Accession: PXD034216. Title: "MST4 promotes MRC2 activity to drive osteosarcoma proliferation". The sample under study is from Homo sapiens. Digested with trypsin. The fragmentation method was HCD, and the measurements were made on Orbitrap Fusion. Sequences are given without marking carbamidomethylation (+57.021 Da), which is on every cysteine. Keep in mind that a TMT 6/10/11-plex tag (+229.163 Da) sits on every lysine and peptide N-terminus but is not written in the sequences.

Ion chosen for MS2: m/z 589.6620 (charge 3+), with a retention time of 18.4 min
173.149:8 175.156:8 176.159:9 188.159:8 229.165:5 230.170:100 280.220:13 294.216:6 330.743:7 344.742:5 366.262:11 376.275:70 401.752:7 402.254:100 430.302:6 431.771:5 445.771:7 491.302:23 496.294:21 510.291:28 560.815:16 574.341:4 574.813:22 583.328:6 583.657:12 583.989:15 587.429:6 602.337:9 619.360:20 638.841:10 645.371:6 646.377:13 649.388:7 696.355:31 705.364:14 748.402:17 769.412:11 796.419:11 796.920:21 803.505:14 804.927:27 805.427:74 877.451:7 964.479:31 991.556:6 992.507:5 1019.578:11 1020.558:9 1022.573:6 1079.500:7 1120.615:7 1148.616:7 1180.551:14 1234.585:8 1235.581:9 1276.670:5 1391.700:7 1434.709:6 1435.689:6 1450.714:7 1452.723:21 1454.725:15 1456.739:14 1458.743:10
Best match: KTDSEEQDK
P(correct): 99%
Calculated mass: 1765.9666 Da; Share of listed intensity explained: 57%; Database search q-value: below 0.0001; Species: Homo sapiens; Neutral mass: 1765.964 Da; Order not shown by the fragments: none
Ions assigned:
* 230.170 = tag ion
* 294.216 = b1(2+)
* 344.742 = b2(2+)
* 376.275 = y1
* 402.254 = b3(2+)
* 445.771 = b4(2+)
* 491.302 = y2
* 510.291 = b5(2+)
* 574.813 = b6(2+)
* 583.657 = precursor-H2O(3+)
* 583.989 = precursor-NH3(3+)
* 587.429 = b1
* 602.337 = y3-NH3
* 619.360 = y3
* 638.841 = b7(2+)
* 696.355 = b8(2+)
* 748.402 = y4
* 803.505 = b3
* 877.451 = y5
* 964.479 = y6
* 1019.578 = b5
* 1079.500 = y7
* 1148.616 = b6
* 1180.551 = y8
* 1276.670 = b7
* 1391.700 = b8